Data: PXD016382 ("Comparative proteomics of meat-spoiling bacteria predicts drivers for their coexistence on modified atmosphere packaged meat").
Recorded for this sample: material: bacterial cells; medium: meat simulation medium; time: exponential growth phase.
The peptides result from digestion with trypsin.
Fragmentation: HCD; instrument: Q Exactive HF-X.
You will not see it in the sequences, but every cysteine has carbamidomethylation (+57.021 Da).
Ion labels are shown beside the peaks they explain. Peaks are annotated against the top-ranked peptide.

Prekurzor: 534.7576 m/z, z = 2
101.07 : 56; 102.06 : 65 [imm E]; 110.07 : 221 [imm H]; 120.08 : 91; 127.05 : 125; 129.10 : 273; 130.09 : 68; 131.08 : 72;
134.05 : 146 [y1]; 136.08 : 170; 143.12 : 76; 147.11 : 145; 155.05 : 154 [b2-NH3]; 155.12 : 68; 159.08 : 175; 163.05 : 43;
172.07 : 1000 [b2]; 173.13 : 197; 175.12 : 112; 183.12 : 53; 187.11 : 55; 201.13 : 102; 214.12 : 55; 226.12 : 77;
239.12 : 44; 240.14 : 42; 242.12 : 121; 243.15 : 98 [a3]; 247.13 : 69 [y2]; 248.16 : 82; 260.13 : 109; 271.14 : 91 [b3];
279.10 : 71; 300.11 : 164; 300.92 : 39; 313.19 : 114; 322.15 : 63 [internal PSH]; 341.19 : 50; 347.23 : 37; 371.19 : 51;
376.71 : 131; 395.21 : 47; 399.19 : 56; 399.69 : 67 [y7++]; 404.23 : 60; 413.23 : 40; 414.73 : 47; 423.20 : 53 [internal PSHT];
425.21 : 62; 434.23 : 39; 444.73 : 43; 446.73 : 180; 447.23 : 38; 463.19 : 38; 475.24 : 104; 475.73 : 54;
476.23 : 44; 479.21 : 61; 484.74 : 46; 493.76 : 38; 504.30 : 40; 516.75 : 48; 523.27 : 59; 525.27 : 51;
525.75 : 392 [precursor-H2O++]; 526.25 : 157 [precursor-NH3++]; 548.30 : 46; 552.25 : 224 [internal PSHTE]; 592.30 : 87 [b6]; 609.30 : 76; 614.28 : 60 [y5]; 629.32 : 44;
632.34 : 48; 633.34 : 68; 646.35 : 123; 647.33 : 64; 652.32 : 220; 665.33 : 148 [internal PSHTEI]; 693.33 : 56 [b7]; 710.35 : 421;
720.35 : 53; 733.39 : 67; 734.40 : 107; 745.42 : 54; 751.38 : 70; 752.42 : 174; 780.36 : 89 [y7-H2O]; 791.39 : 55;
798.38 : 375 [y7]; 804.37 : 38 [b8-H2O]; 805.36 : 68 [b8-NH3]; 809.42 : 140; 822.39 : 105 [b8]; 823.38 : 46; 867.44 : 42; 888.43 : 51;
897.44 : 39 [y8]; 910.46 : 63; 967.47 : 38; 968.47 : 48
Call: GNVPSHTEID
Est. probability: 0.99
Mods: none | Molecular formula: C44H69N13O18 | Share of listed intensity explained: 38% | Bond coverage: 7 of 9 | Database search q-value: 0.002 | Protein match: Triosephosphate isomerase (tpiA, A0A1D2K0X9) | Neutral mass: 1067.501 Da | Peptide ends: one end was not made by the enzyme